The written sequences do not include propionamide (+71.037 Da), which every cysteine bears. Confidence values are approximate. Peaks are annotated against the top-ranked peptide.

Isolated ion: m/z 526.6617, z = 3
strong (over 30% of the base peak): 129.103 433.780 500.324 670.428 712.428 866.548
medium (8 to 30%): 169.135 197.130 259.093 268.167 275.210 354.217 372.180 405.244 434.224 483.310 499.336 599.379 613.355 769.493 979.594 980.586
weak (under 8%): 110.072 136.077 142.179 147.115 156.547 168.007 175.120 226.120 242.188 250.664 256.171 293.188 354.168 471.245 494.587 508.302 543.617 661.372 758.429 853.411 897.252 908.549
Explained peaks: [(147.115, "y(1)+"), (275.210, "y(2)+"), (500.324, "y(4)+"), (250.664, "y(4)++"), (670.428, "y(6)+"), (769.493, "y(7)+"), (866.548, "y(8)+"), (433.780, "y(8)++"), (483.310, "y(9)++"), (242.188, "b(2)+"), (613.355, "b(5)+"), (712.428, "b(6)+"), (405.244, "b(7)++"), (908.549, "b(8)+"), (979.594, "b(9)+"), (129.103, "y(1)-H2O+"), (169.135, "internal VP-CO"), (197.130, "internal VP"), (226.120, "internal PQ"), (259.093, "internal EE"), (268.167, "internal PVA"), (354.168, "internal EEI-H2O"), (354.217, "internal PQK"), (372.180, "internal EEI"), (471.245, "internal EEIV")]
Candidates:
1. LKEEIVPVAVPQKK	99%
Modified residues: none; Chemical formula: C73H128N18O20; Precursor error: +5.1 ppm; Share of listed intensity explained: 80%; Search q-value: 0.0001; Order not shown by the fragments: L1-K2, E3-I5, P11-Q12

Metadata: The sample derives from Desulfofundulus sp. TPOSR. Cleaved with trypsin. How were the spectra acquired? On Orbitrap Exploris 480, using HCD.